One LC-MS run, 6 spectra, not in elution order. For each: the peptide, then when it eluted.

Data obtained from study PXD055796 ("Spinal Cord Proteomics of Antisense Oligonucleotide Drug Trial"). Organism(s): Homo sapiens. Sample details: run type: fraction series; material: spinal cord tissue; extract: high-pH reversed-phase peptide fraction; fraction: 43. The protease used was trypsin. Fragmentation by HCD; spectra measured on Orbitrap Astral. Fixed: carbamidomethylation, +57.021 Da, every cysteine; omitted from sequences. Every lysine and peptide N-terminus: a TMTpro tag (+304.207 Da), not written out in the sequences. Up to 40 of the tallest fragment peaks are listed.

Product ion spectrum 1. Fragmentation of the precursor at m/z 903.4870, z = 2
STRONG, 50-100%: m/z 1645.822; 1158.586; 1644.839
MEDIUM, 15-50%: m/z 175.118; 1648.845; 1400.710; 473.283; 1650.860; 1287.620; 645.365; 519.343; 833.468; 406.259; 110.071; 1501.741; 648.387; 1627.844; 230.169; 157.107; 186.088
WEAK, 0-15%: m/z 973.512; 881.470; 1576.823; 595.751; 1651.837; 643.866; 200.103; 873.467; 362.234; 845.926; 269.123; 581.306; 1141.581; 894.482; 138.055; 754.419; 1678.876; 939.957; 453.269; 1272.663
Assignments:
- 1158.586: y11+
- 175.118: y1+
- 1400.710: y13+
- 473.283: y4+
- 1287.620: y12+
- 645.365: y6+
- 519.343: b2+
- 833.468: b5+
- 406.259: b1+
- 648.387: b3+
- 157.107: y1-H2O+
- 186.088: GQ internal
- 973.512: y9+
- 200.103: QA internal
- 894.482: precursor-H2O++
Possible peptides:
#1 TLEGQAQETAVAQR (confidence 99%)
Recorded at 2.4 min

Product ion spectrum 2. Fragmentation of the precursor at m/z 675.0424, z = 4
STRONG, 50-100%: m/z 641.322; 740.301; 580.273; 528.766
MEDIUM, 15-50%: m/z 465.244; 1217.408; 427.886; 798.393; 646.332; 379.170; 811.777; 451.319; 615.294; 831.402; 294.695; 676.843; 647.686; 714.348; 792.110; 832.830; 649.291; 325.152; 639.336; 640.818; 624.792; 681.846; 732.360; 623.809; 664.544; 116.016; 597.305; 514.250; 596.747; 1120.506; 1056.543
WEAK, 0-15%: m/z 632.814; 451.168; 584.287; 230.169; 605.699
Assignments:
- 641.322: y8++
- 740.301: b3+
- 580.273: b2+
- 528.766: y6++
- 465.244: b1+
- 1217.408: b7+
- 427.886: y8+++
- 798.393: y11++
- 451.319: y1+
- 294.695: y2++
- 676.843: y9++
- 732.360: y10-NH3++
- 1056.543: y6+
- 632.814: y8-NH3++
- 584.287: y7-NH3++
Possible peptides:
#1 CDCCSDDQAPQHGCNHK (confidence 99%)
Recorded at 1.4 min

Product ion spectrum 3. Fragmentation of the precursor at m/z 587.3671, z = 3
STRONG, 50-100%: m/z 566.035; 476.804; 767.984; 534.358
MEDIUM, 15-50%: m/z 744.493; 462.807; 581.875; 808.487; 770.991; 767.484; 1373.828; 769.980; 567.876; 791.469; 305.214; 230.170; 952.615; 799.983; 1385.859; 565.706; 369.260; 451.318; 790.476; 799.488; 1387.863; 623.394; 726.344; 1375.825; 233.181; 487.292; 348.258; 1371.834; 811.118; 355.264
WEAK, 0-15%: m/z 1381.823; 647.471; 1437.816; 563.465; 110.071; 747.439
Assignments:
- 566.035: precursor-CH4SO+++
- 476.804: b3++
- 534.358: y2-CH4SO+
- 744.493: y4-CH4SO+
- 581.875: b5++
- 808.487: y4+
- 791.469: y4-NH3+
- 305.214: cleaved tag
- 369.260: b1++
- 451.318: y1+
- 790.476: y4-H2O+
Possible peptides:
#1 KTNPLM[Oxidation]K (confidence 95%)
Recorded at 3.0 min

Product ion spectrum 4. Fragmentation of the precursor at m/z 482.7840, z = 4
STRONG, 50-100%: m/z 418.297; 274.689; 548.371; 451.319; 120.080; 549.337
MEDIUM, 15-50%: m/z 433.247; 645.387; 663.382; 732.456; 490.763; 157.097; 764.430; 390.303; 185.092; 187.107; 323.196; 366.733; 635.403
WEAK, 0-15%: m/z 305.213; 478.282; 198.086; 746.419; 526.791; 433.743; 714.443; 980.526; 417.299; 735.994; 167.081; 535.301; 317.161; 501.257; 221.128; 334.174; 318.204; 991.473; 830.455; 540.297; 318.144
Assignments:
- 418.297: b1+
- 274.689: y2++
- 548.371: y2+
- 451.319: y1+
- 120.080: imm F
- 549.337: b2+
- 663.382: b3+
- 732.456: y4+
- 157.097: PS-CO internal
- 764.430: b4+
- 390.303: a1+
- 185.092: PS internal
- 187.107: SV internal
- 366.733: y4++
- 635.403: y3+
- 305.213: cleaved tag
- 478.282: precursor-H2O++++
- 746.419: b4-H2O+
- 714.443: y4-H2O+
- 167.081: PS-H2O internal
- 334.174: FSV internal
- 318.204: y3++
Possible peptides:
#1 IMNTFSVVPSPK (confidence 99%)
Recorded at 11.4 min

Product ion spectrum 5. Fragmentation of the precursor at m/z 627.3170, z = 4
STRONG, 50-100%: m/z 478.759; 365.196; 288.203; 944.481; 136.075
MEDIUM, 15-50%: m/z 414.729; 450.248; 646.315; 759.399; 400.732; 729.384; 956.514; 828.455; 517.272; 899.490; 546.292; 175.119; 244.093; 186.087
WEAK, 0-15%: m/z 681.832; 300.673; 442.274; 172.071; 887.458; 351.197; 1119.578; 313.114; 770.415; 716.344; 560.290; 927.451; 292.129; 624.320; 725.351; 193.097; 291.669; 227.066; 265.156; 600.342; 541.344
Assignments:
- 478.759: b7++
- 365.196: b4++
- 288.203: y2+
- 944.481: y8+
- 136.075: imm Y
- 414.729: b5++
- 450.248: b6++
- 646.315: y5+
- 759.399: y6+
- 729.384: b4+
- 956.514: b7+
- 828.455: b5+
- 517.272: y4+
- 899.490: b6+
- 175.119: y1+
- 244.093: QD internal
- 186.087: GQ internal
- 681.832: b10++
- 300.673: b3++
- 442.274: b1+
- 887.458: y7+
- 1119.578: b8+
- 716.344: b11-H2O++
- 560.290: b8++
- 927.451: y8-NH3+
- 292.129: YQ internal
- 624.320: b9++
- 725.351: b11++
- 291.669: b3-H2O++
- 265.156: b2++
- 600.342: b3+
Possible peptides:
#1 HSAEVAGYQDSIGQLENDLR (confidence 99%)
Recorded at 7.8 min

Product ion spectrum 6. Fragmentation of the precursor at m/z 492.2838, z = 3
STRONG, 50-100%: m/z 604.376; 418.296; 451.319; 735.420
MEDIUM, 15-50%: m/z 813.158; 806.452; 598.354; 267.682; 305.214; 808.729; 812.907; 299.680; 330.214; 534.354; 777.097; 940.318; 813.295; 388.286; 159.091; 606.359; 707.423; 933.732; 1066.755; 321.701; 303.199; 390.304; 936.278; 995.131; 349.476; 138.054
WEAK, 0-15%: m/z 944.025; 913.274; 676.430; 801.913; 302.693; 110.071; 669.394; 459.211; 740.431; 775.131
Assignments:
- 604.376: b2+
- 418.296: b1+
- 451.319: y1+
- 735.420: b3+
- 806.452: b4+
- 598.354: y2+
- 267.682: y2-CH4SO++
- 305.214: cleaved tag
- 299.680: y2++
- 534.354: y2-CH4SO+
- 159.091: imm W
- 707.423: a3+
- 390.304: a1+
- 676.430: y4-CH4SO+
- 669.394: y3+
- 740.431: y4+
Possible peptides:
#1 LWMAAM[Oxidation]K (confidence 99%)
Recorded at 8.2 min